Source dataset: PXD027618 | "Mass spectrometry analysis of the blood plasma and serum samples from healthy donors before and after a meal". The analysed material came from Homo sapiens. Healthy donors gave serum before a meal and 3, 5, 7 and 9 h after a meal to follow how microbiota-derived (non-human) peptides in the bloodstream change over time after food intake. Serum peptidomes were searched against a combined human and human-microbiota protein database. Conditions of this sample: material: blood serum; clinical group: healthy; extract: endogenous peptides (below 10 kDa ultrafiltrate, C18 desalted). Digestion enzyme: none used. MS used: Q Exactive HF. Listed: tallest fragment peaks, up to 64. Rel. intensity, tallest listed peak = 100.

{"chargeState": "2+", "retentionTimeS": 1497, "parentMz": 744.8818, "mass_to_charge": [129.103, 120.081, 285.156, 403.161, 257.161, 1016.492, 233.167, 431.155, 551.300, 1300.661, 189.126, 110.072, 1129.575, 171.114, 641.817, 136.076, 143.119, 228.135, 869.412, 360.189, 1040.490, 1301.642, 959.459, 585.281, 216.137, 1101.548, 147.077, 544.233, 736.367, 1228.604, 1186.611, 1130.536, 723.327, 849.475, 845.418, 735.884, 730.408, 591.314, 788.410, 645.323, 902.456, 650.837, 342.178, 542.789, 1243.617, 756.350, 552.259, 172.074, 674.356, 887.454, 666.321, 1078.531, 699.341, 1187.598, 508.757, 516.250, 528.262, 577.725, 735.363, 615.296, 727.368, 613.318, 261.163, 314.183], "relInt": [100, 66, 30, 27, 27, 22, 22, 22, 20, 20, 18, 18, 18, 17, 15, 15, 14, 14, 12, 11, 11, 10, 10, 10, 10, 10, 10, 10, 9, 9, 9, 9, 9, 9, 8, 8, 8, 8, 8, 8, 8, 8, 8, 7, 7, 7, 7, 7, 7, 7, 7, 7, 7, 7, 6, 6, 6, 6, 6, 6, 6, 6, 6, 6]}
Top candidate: FLKGGGGGGGGGGGLGGGLG
Estimated probability: 99%
Modified residues: none
Elemental formula: C63H101N21O21
Mass error: +0.6 ppm
Bonds covered: 11 of 19
Explained peaks: 189.126 = y2, 360.189 = y5, 1228.604 = y18, 261.163 = b2, 674.356 = b8, 788.410 = b10, 845.418 = b11, 902.456 = b12, 959.459 = b13, 1016.492 = b14, 508.757 = b14++, 1129.575 = b15, 1186.611 = b16, 1243.617 = b17, 1300.661 = b18, 171.114 = y2-H2O, 228.135 = y3-H2O, 285.156 = y4-H2O, 585.281 = b16-NH3++, 613.318 = b17-H2O++, 641.817 = b18-H2O++, 233.167 = a2, 735.884 = prec-H2O++, 736.367 = prec-NH3++, 172.074 = internal-GGG, 120.081 = imm(F)